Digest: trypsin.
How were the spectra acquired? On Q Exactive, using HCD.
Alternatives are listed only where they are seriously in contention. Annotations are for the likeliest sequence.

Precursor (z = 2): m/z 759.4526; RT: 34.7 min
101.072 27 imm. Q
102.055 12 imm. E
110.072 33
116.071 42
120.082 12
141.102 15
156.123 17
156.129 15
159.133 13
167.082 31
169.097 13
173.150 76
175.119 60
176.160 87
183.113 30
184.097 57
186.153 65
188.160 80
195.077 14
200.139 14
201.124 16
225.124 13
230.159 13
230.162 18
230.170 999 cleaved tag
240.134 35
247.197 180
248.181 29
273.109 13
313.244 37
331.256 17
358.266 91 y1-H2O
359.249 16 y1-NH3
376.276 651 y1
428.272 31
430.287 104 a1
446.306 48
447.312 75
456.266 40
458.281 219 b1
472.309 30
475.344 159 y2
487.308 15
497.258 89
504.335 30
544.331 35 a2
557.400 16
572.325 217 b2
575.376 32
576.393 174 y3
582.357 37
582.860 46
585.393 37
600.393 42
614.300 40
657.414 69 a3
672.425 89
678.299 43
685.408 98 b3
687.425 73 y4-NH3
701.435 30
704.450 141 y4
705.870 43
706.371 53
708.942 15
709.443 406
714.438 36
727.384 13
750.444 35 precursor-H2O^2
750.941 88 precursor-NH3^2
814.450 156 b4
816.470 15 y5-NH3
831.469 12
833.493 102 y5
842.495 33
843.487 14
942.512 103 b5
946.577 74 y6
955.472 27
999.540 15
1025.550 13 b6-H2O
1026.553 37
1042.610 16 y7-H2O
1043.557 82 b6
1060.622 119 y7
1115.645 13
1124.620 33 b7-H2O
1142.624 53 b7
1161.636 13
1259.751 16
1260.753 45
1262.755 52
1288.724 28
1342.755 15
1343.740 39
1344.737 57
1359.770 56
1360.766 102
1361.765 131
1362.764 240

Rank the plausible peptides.
  (tmt)-K(succ)NLEQTVK(tmt): strong, 90%

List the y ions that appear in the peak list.
y1, y2, y3, y4, y5, y6 and y7.

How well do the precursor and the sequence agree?
The calculated m/z equals 759.4506; accordingly, the error equals +2.6 ppm.